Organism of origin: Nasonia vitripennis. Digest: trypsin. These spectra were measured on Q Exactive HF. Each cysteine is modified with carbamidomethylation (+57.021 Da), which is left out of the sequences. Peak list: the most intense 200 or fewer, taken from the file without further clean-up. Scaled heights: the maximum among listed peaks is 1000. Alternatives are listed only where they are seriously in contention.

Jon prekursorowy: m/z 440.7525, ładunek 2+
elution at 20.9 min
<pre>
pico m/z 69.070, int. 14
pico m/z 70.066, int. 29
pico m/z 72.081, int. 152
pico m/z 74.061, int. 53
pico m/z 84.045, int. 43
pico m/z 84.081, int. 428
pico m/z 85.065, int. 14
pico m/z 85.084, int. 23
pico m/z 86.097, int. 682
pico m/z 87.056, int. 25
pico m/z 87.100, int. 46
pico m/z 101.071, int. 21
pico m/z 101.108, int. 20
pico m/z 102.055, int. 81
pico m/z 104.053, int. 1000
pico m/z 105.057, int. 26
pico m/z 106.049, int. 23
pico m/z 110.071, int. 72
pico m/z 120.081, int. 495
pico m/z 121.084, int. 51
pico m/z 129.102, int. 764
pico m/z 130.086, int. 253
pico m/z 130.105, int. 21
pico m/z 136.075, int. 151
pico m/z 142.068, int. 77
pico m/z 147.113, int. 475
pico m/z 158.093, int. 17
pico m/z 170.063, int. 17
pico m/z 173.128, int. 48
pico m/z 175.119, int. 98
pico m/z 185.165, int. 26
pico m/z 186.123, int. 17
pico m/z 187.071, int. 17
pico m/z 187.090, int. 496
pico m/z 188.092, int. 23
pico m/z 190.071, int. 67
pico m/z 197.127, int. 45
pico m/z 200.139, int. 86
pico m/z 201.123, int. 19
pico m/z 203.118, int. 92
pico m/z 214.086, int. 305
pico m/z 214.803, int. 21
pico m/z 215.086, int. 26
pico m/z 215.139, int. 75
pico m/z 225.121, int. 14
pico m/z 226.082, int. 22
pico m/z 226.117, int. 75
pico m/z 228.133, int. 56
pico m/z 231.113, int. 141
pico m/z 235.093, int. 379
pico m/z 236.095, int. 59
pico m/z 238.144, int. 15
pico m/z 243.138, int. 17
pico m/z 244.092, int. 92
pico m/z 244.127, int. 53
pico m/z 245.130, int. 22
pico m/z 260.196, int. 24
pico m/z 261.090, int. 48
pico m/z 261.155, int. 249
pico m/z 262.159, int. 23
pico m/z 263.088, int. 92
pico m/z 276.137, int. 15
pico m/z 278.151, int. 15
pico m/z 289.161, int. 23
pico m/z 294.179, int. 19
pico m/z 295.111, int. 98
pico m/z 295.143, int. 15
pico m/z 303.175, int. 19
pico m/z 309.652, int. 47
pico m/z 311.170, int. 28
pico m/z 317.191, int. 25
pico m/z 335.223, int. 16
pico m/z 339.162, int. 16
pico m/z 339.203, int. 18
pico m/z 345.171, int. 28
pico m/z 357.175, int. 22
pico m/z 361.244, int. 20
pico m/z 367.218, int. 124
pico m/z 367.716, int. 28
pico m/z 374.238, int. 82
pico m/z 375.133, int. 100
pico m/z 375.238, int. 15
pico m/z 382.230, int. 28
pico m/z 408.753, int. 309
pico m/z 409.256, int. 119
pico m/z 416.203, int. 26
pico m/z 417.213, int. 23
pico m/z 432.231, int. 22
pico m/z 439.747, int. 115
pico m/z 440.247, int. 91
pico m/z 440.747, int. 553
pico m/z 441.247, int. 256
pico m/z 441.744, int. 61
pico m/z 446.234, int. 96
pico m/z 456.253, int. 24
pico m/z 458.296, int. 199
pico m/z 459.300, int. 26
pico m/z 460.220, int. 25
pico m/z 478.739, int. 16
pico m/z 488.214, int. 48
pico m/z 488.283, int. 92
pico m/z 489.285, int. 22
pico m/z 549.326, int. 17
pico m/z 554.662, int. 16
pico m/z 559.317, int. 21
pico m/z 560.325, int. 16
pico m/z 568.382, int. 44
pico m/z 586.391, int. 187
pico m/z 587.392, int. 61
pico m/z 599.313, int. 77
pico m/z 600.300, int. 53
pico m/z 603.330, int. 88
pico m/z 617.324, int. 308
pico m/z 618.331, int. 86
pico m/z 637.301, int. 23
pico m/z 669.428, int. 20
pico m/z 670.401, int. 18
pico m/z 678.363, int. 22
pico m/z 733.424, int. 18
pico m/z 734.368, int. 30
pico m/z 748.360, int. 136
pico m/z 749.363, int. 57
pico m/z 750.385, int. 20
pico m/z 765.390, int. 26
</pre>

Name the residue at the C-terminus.
It is lysine (K).

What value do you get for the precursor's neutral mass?
879.490 Da, where the mass equals 2 times (m/z − 1.00728).

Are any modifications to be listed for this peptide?
Modified: yes (oxidation on M2).

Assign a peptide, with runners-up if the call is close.
1) FM(+15.99)KPTLK	0.99

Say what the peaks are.
147.113 → y1 +K
260.196 → y2 +L
361.244 → y3 +T
458.296 → y4 +P
586.391 → y5 +K
733.424 → y6 +M(+15.99)
367.218 → y6++
295.111 → b2 +FM(+15.99)
129.102 → y1-H2O
130.086 → y1-NH3
568.382 → y5-H2O
669.428 → y6-CH4SO
231.113 → b2-CH4SO
408.753 → parent-CH4SO++
70.066 → imm. P
74.061 → imm. T
84.081 → imm. K-NH3
86.097 → imm. L/I
101.108 → imm. K
104.053 → imm. M
120.081 → imm. F
85.084 → imm. K-NH3 isotope
87.100 → imm. L/I isotope
105.057 → imm. M isotope
121.084 → imm. F isotope
130.105 → y1-H2O isotope
409.256 → parent-CH4SO++ isotope
459.300 → y4 isotope
587.392 → y5 isotope
Probably co-isolated: MMENINK (2+, m/z 440.21): y2 261.155, b2 263.088, y3 374.238, y4 488.283, y5 617.324, y6 748.360